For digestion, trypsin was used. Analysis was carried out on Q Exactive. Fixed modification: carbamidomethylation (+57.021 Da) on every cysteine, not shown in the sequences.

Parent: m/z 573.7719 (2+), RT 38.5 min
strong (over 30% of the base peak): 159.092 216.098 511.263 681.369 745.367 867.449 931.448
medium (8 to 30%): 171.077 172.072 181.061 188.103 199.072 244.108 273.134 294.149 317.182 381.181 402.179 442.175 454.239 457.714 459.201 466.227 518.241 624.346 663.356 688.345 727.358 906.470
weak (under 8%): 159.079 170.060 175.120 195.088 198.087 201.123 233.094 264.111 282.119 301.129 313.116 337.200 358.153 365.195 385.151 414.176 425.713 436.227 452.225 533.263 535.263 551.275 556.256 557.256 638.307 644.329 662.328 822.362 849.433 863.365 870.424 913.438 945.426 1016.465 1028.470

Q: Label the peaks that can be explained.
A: 294.149 y2, 381.181 y3, 518.241 y4, 688.345 y6, 745.367 y7, 931.448 y8, 466.227 y8²⁺, 216.098 b2, 402.179 b3, 459.201 b4, 317.182 y3-CH4SO, 454.239 y4-CH4SO, 511.263 y5-CH4SO, 557.256 y5-H2O, 624.346 y6-CH4SO, 681.369 y7-CH4SO, 727.358 y7-H2O, 867.449 y8-CH4SO, 913.438 y8-H2O, 457.714 y8-NH3²⁺, 1028.470 y9-NH3, 198.087 b2-H2O, 199.072 b2-NH3, 385.151 b3-NH3, 442.175 b4-NH3, 188.103 a2, 195.088 GH internal, 244.108 WG internal, 264.111 GHS-H2O internal, 273.134 NW-CO internal, 282.119 GHS internal, 301.129 NW internal, 358.153 NWG internal, 365.195 GIGH internal, 159.092 imm(W)

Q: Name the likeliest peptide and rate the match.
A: TNWGIGHSM[Oxidation]K - secure, 99%

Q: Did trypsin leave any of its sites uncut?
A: There are none.